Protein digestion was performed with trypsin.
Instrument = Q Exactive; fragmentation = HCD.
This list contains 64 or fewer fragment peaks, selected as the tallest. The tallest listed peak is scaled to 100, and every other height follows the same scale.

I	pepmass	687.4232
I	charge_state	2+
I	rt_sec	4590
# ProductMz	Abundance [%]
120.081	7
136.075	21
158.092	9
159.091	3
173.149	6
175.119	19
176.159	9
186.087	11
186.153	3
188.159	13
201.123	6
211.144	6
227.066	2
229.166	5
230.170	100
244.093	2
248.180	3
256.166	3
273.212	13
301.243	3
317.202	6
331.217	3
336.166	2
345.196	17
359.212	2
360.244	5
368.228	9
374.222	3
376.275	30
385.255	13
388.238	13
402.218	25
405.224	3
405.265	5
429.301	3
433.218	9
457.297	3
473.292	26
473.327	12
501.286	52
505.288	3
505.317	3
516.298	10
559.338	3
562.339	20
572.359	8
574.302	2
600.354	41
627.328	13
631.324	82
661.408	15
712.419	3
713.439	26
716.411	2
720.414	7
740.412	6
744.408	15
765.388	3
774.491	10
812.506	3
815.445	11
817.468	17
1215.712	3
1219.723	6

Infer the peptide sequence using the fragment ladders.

Precursor: m/z 687.4232; charge: 2+; neutral mass: 1372.832 Da.

y-ion series, C-terminus onward, starting at 19.018 (water plus a proton):
y1 376.275: +357.257 = K(+229.16)
y2 505.317: +129.042 = E
y3 562.339: +57.022 = G
y4 661.408: +99.069 = V
y5 774.491: +113.083 = L/I
Gap from the last y ion to MH+: 599.35 = a gap that this step does not resolve

b-ion ladder, read starting at the N-terminus, from a single proton (1.007):
b1 345.196: +344.189 = D with the terminal +229.16
b2 402.218: +57.022 = G
b3 501.286: +99.068 = V
b4 600.354: +99.068 = V
b5 713.439: +113.085 = L/I
b6 812.506: +99.067 = V
The gap from the last b ion to the whole peptide (MH+, less water) is 543.32, which corresponds to tentatively K(+229.16) + W, order unknown

The matched peptide is (tmt)-DGVVLVGEK(tmt), calculated mass 1372.833 Da. The masses do not tell L from I, so that choice is not read from the ladders.

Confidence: firm
Peak identities: 230.17 (intact tag), 501.29 (b3), 600.35 (b4), 376.28 (y1), 473.29 (a3), 713.44 (b5), 402.22 (b2), 562.34 (y3), 345.20 (b1), 661.41 (y4), 774.49 (y5), 572.36 (a4), 317.20 (a1), 505.32 (y2), 256.17 (GVV internal), 812.51 (b6), 374.22 (a2)